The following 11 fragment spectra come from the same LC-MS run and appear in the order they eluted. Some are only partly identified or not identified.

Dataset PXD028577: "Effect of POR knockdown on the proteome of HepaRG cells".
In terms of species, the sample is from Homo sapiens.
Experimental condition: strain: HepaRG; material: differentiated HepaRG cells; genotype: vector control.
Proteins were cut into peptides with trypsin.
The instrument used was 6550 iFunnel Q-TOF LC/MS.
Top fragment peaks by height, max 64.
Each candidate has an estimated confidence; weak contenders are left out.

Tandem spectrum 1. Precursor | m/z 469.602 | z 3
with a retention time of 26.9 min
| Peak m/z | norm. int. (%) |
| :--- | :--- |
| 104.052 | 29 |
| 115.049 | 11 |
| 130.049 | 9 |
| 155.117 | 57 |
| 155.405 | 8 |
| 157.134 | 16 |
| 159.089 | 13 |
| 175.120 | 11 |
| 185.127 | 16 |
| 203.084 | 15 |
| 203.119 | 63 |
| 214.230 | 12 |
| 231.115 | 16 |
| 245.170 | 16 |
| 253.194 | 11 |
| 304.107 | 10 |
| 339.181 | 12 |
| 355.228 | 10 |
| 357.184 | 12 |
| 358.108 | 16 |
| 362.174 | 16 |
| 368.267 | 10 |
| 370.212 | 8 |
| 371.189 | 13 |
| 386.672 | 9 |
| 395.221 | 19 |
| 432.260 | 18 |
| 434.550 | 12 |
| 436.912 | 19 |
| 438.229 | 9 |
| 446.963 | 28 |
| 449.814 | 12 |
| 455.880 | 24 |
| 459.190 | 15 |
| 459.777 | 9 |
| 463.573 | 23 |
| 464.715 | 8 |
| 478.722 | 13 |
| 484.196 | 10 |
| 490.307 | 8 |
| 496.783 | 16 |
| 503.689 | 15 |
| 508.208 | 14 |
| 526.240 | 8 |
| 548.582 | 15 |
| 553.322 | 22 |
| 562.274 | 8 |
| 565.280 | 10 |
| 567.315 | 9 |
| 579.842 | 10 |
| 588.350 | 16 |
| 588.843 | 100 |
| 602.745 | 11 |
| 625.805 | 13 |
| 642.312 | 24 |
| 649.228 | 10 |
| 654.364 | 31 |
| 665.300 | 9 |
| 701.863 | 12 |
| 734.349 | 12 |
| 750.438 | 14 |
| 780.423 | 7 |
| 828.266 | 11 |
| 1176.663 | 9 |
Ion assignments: 175.12 is y1 +R, 750.44 is y6, 432.26 is y7^2 +L, 496.78 is y8^2 +E, 553.32 is y9^2 +L, 1176.66 is y10 +A, 588.84 is y10^2, 654.36 is y11^2 +M, 231.12 is b2 +VM, 579.84 is y10-H2O^2, 203.12 is a2, 104.05 is imm(M)
Assignment: VMALELGPHK[Carbamyl]IR (confidence 0.80); or other (confidence 0.20)

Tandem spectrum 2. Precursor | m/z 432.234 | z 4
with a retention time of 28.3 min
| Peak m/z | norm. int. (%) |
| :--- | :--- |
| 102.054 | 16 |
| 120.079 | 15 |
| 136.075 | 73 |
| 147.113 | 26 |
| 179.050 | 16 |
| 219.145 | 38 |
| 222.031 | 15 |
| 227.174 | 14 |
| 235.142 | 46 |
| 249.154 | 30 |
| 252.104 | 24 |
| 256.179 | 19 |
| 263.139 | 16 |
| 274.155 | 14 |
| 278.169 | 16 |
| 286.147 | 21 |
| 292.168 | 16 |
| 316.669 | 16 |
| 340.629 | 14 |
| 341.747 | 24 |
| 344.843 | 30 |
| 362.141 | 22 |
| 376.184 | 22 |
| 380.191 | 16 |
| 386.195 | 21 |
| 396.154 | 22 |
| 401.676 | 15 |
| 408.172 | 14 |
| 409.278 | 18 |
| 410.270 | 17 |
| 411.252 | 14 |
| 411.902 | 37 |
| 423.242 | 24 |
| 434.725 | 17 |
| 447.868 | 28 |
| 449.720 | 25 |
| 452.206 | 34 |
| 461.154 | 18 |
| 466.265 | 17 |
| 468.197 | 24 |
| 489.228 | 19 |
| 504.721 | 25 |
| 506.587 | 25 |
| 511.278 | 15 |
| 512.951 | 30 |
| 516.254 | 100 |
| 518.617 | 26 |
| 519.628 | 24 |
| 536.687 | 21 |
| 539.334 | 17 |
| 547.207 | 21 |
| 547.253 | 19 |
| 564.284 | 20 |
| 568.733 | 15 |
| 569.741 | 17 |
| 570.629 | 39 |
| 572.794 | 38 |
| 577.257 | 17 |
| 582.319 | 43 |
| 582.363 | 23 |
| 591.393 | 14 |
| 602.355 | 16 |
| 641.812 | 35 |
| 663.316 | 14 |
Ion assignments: no assignments
Assignment: not identified

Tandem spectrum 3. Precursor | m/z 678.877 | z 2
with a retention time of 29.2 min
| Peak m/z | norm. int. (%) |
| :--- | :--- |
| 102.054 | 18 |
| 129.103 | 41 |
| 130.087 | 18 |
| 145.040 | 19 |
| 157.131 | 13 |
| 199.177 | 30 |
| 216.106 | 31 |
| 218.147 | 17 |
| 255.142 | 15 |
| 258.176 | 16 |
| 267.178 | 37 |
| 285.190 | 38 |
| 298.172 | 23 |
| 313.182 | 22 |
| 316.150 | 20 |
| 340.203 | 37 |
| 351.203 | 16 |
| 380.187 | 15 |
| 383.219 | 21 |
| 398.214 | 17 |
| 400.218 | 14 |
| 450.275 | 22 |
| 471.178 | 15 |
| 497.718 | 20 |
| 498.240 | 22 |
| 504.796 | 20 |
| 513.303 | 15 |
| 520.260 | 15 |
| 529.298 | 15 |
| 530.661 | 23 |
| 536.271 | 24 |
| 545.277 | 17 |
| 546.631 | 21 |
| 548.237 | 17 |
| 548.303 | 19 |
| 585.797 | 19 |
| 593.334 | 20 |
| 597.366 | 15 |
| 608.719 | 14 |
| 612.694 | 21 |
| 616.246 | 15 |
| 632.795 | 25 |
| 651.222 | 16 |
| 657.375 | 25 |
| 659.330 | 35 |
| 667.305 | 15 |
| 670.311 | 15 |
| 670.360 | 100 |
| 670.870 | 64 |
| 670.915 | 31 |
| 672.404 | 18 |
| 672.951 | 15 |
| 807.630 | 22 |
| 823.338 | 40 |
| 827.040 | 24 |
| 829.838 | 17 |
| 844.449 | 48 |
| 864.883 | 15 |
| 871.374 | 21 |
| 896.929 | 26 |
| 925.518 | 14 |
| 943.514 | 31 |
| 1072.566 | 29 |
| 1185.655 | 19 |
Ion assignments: no assignments
Assignment: not identified

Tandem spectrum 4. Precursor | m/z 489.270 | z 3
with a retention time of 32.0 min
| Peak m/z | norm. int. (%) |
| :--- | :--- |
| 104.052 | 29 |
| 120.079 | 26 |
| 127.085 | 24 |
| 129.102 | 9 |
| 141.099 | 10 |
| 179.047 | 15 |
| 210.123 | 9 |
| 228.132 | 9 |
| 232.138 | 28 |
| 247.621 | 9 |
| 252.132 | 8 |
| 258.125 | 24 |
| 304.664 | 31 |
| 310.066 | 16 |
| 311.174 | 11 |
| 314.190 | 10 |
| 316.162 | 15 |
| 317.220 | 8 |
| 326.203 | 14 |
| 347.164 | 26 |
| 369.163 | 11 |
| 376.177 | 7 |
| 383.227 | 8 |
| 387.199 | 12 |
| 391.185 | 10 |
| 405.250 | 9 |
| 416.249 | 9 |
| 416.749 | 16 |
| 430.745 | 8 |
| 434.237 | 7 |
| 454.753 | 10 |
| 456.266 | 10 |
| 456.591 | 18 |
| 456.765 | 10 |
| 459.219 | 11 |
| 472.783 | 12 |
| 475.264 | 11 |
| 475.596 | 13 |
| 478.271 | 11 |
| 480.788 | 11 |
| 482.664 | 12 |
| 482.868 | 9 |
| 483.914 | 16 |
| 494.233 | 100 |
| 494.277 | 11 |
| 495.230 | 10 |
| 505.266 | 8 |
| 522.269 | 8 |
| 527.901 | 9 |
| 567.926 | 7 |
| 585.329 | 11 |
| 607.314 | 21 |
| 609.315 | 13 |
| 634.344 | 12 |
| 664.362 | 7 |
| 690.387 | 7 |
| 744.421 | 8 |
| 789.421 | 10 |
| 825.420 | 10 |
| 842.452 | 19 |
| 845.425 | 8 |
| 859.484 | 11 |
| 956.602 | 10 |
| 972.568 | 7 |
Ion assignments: 232.14 is y2 +GR, 347.16 is y3 +D, 494.23 is y4 +F, 247.62 is y4^2, 607.31 is y5 +I, 825.42 is y7 +AF, 859.48 is b7, 972.57 is b8 +I, 842.45 is b7-NH3, 478.27 is b8-NH3^2, 609.32 is b10-NH3^2, 316.16 is int(PAF), 104.05 is imm(M), 120.08 is imm(F)
Assignment: KMLK[Carbamyl]PAFIFDGR (confidence 0.20); or K[Carbamyl]MLKPAFIFDGR (confidence 0.15); or other (confidence 0.65)

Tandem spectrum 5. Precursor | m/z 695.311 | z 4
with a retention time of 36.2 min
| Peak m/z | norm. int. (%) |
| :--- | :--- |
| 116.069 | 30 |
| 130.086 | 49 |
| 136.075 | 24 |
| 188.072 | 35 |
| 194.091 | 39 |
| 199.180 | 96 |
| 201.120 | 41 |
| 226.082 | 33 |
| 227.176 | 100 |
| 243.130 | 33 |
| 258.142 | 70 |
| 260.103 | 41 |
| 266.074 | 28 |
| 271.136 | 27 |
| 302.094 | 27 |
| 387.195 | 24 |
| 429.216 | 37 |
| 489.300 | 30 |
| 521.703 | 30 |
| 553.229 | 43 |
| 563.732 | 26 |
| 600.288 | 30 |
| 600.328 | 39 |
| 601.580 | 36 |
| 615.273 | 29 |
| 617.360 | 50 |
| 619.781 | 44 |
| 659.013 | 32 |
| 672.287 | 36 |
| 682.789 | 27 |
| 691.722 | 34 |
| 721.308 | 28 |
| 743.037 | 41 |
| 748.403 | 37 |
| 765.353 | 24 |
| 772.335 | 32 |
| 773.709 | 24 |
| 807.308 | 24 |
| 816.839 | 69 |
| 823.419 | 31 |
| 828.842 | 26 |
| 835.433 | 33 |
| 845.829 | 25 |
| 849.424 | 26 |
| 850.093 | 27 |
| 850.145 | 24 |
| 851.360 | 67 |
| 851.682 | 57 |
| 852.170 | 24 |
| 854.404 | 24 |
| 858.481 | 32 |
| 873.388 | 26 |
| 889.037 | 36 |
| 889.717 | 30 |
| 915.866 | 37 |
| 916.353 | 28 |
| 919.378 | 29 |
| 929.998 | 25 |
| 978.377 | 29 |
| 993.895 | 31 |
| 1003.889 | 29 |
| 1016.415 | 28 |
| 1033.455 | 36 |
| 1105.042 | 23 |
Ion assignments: 489.30 is y4, 617.36 is y5 +Q, 748.40 is y6 +M, 835.43 is y7 +S, 619.78 is y11^2, 816.84 is y15^2, 873.39 is y16^2 +L, 227.18 is b2 +LL, 772.34 is b7, 1033.46 is b9 +FN, 130.09 is y1-NH3, 258.14 is y2-NH3, 600.33 is y5-NH3, 1016.42 is b9-NH3, 199.18 is a2
Assignment: LLEDGEDFNLGDALDSSNSMQTIQK with a potassium ion in place of a proton (+37.956 Da) (unlocalised) (confidence 0.40); or other (confidence 0.60)

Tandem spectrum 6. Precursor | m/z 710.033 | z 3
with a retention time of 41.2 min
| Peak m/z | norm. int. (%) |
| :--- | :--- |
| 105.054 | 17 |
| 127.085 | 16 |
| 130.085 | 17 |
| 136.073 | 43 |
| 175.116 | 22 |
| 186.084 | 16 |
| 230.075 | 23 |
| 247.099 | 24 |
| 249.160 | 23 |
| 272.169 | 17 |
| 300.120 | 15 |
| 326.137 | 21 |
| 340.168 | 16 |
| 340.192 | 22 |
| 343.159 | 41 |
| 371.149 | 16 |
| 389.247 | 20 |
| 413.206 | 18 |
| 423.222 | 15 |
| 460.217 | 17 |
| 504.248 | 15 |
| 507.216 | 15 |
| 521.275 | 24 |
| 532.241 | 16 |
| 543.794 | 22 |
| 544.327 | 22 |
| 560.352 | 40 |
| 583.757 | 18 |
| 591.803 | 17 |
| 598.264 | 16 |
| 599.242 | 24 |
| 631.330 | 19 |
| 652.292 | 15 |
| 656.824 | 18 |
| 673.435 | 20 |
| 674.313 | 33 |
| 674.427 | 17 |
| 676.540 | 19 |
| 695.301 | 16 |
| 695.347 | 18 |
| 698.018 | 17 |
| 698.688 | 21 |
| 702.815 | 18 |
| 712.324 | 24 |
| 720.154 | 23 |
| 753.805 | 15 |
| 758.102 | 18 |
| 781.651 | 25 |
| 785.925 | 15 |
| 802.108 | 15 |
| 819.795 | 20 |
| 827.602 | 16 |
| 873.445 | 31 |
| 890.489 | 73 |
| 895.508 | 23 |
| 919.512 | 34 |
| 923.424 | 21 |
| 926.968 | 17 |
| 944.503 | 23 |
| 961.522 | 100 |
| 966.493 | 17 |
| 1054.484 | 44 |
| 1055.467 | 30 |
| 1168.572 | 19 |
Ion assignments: 175.12 is y1 +R, 389.25 is y3 +TL, 560.35 is y4 +K[Carbamyl], 673.44 is y5 +I, 890.49 is y7 +GC[Carbamidomethyl], 961.52 is y8 +A, 712.32 is b6, 1054.48 is b9 +LND, 272.17 is y4-NH3^2, 873.45 is y7-NH3, 944.50 is y8-NH3, 460.22 is b4-H2O, 532.24 is b5-NH3, 695.30 is b6-NH3, 249.16 is a2, 343.16 is int(LND), 136.07 is imm(Y)
Assignment: LYSNAYLNDLAGC[Carbamidomethyl]IK[Carbamyl]TLR (confidence 0.40); or other (confidence 0.60)

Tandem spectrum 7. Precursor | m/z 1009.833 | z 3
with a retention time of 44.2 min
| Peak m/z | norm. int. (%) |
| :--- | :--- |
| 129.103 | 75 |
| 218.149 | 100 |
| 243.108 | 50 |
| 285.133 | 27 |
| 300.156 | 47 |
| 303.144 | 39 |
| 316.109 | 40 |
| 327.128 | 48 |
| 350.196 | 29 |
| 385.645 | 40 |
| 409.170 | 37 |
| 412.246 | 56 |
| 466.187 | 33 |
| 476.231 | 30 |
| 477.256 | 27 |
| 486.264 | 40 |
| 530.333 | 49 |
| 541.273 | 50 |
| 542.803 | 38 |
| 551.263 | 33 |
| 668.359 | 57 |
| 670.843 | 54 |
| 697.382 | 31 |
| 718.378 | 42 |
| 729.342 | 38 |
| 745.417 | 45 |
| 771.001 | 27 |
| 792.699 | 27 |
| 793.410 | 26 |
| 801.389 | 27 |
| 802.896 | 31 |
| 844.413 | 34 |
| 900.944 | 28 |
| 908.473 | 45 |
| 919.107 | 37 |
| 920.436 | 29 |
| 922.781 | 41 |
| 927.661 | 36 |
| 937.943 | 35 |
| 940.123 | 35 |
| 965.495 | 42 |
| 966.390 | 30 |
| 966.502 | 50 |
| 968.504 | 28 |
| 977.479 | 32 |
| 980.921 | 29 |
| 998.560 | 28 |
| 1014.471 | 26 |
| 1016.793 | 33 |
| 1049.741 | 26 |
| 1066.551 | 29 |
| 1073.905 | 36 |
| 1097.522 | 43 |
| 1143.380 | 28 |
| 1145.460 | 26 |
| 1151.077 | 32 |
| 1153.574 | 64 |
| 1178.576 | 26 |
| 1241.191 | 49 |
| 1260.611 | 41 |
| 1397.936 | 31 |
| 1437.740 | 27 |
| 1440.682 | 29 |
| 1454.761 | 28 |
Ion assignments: 218.15 is y2 +AK, 530.33 is y5 +VNV, 745.42 is y8 +GSA, 908.47 is y9 +Y, 965.50 is y10 +G, 1066.55 is y11 +T, 1153.57 is y12 +S, 844.41 is y17^2, 900.94 is y18^2 +L, 300.16 is b3 +IDA, 668.36 is b7, 968.50 is b9 +EK[Carbamyl], 670.84 is b12^2 +VC[Carbamidomethyl]L, 937.94 is b17^2, 129.10 is y1-H2O, 718.38 is b13-H2O^2, 409.17 is int(STGY), 966.50 is y10 13C
Assignment: IDAASPLEK[Carbamyl]VC[Carbamidomethyl]LIGC[Carbamidomethyl]GFSTGYGSAVNVAK (confidence 0.40); or other (confidence 0.60)

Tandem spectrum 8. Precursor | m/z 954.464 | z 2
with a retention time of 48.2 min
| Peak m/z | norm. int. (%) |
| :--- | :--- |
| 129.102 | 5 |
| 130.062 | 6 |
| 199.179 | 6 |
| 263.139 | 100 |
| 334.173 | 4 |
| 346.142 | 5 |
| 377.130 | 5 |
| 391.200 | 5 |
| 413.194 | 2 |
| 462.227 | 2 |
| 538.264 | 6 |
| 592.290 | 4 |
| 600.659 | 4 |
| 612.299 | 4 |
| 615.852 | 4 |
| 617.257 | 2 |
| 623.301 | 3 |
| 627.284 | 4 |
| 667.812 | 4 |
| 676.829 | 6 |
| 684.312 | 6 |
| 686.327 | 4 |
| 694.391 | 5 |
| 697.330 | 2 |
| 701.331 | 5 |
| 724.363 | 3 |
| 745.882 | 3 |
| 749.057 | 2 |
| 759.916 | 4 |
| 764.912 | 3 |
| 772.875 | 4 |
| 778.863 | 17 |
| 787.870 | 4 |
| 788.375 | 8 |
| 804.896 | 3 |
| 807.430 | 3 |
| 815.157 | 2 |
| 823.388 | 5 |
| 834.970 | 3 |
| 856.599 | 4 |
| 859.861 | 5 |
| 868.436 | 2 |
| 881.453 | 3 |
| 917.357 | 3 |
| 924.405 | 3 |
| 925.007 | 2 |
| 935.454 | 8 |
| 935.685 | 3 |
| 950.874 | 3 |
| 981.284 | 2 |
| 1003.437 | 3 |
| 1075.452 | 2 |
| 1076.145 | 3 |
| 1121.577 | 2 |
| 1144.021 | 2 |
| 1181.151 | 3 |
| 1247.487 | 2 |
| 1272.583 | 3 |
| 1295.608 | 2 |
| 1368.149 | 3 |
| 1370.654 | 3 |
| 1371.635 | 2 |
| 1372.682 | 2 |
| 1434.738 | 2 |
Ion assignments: 263.14 is y2 +PF, 334.17 is y3 +A, 391.20 is y4 +G, 538.26 is y5 +F, 724.36 is y7 +SV, 924.41 is b9, 1370.65 is b13, 787.87 is b15^2 +FG, 823.39 is b16^2 +A, 627.28 is b12-H2O^2, 676.83 is b13-H2O^2, 778.86 is b15-H2O^2, 788.38 is b15^2 13C
Assignment: TVIGDHGDELFSVFGAPF (confidence 0.75); or other (confidence 0.25)

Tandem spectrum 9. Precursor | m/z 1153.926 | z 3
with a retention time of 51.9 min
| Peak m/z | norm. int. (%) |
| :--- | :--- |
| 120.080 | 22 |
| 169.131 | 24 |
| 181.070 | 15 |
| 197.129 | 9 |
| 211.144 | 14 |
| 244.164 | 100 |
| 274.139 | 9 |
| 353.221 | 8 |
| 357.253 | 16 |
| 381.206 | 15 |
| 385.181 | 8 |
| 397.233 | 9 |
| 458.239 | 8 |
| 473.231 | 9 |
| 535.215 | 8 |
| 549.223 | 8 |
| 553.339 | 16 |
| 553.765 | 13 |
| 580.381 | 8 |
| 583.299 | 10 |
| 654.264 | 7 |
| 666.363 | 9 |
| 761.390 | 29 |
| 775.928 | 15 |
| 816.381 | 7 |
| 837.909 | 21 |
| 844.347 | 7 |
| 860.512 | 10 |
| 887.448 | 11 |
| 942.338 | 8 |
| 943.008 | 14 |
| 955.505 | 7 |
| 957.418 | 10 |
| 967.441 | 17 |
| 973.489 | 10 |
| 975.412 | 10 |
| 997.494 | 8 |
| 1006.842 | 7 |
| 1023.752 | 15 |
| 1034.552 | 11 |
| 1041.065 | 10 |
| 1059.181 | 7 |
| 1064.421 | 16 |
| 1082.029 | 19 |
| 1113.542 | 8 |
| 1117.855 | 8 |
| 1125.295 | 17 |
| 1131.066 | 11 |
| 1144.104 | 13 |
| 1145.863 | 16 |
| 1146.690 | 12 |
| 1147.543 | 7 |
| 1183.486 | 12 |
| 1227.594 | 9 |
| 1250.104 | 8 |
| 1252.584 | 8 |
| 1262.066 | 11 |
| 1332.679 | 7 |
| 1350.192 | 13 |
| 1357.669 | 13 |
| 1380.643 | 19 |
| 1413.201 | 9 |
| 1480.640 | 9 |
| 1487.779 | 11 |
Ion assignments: 244.16 is y2 +PK, 357.25 is y3 +I, 860.51 is y7, 1487.78 is y13, 1350.19 is y25^2, 181.07 is b1 +[Carbamyl]-H, 761.39 is b6, 381.21 is b6^2, 1252.58 is b11, 1380.64 is b12 +Q, 973.49 is b9-NH3, 1113.54 is b21-NH3^2, 1227.59 is b23-NH3^2, 385.18 is int(GVNN), 120.08 is imm(F)
Assignment: [Carbamyl]-HPQELLASADFQPVPSIVGVNNNEFGWLIPK (confidence 0.40); or other (confidence 0.60)

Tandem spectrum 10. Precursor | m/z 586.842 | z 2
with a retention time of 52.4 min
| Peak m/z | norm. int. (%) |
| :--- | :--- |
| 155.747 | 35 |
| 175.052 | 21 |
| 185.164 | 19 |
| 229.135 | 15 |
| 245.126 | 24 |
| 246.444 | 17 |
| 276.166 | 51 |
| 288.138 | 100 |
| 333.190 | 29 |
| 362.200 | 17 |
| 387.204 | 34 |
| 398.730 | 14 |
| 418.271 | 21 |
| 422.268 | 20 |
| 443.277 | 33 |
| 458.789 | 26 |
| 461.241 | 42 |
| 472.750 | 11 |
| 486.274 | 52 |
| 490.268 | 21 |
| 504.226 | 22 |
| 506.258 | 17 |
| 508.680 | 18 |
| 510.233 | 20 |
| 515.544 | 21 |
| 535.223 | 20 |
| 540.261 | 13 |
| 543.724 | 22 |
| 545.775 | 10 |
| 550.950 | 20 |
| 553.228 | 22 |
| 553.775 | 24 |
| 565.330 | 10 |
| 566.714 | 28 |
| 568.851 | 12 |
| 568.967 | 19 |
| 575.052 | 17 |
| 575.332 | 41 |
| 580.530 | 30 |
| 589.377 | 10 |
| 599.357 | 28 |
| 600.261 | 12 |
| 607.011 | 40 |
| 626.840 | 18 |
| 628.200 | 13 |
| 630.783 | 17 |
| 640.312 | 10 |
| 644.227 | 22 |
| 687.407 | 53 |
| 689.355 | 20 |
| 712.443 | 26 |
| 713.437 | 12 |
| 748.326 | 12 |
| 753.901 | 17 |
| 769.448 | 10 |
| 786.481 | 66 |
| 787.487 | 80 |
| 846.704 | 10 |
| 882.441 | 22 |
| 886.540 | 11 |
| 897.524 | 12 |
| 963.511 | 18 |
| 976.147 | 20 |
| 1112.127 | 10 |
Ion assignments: 276.17 is y2 +TR, 333.19 is y3 +G, 461.24 is y4 +Q, 687.41 is y6 +LL, 786.48 is y7 +V, 443.28 is y8^2 +V, 175.05 is b1 +[Carbamyl]-M, 288.14 is b2 +L, 387.20 is b3 +V, 486.27 is b4 +V, 599.36 is b5 +L, 712.44 is b6 +L, 897.52 is b8 +QG, 769.45 is y7-NH3
Assignment: [Carbamyl]-MLVVLLQGTR (confidence 0.90)
Share of listed intensity explained: 36%
Order not shown by the fragments: T9-R10

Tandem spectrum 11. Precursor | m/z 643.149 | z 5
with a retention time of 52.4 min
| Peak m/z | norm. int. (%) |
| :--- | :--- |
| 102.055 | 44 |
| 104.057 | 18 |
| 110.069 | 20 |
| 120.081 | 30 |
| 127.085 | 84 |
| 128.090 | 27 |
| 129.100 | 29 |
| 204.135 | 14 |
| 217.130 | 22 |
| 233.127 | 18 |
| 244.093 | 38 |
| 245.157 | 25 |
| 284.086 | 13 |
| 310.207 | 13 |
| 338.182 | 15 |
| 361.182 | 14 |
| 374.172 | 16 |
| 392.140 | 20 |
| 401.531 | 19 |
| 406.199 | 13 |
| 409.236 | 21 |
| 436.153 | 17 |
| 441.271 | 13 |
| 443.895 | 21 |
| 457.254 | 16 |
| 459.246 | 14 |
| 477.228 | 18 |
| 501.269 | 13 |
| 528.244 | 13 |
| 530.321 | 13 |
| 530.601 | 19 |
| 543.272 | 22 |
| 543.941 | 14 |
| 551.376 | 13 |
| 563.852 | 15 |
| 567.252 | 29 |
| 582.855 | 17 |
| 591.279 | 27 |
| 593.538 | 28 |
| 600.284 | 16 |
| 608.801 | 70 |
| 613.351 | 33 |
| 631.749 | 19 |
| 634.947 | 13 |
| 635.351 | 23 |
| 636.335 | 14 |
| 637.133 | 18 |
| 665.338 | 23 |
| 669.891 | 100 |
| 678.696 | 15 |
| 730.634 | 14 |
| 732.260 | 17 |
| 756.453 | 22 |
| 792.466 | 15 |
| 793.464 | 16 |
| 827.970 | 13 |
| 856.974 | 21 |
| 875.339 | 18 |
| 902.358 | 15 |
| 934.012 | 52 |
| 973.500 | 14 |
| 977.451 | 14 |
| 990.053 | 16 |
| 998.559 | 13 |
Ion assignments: no assignments
Assignment: unidentified